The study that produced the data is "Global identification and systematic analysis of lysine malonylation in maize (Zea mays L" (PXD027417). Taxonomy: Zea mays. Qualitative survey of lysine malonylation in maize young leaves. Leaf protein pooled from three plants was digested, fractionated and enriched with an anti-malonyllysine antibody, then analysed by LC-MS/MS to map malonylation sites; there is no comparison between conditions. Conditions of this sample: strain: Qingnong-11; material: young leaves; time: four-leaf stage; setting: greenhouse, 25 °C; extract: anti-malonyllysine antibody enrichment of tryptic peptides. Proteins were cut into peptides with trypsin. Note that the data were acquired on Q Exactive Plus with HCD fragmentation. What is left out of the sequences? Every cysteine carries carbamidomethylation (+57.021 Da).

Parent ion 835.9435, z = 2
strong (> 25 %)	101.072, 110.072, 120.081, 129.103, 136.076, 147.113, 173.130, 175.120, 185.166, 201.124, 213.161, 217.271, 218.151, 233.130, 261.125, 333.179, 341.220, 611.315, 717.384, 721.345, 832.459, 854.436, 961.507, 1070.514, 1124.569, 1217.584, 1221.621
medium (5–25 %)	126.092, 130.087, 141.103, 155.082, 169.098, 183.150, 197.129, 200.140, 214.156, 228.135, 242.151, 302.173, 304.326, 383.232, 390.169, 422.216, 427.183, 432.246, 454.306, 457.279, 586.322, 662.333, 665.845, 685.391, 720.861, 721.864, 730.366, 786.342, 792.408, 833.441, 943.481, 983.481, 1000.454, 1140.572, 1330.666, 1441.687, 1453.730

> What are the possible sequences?
LVQLFSEHGEVVDAK
Confidence: 0.99

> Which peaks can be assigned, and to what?
Q immonium 101.072, H immonium 110.072, F immonium 120.081, y1-H2O 129.103, y1-NH3 130.087, y1 147.113, a2 185.166, y2-H2O 200.140, y2-NH3 201.124, b2 213.161, internal QL-CO 214.156, y2 218.151, internal VQ 228.135, internal QL 242.151, y3 333.179, b3 341.220, y4 432.246, b4 454.306, b11-H2O(2+) 611.315, y12(2+) 665.845, y7 717.384, y13-H2O(2+) 720.861, y8 854.436, y9 983.481, y10 1070.514, b10 1140.572, y11 1217.584, b11-H2O 1221.621, y12 1330.666, y13-NH3 1441.687, b13 1453.730

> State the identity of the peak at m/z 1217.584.
The signal at m/z 1217.584 corresponds to y11, namely the last 11 residues (FSEHGEVVDAK), charge 1+.

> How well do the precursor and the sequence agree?
The theoretical value, m/z 835.9410, yields a relative error of +2.9 ppm.

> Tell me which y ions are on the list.
y1, y2, y3, y4, y7, y8, y9, y10, y11 and y12.

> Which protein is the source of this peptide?
Ribonucleoprotein, chloroplastic (ROC3_0, A0A3L6EYN3), residues 227 to 241 (not unique: other genes encoding it, 4).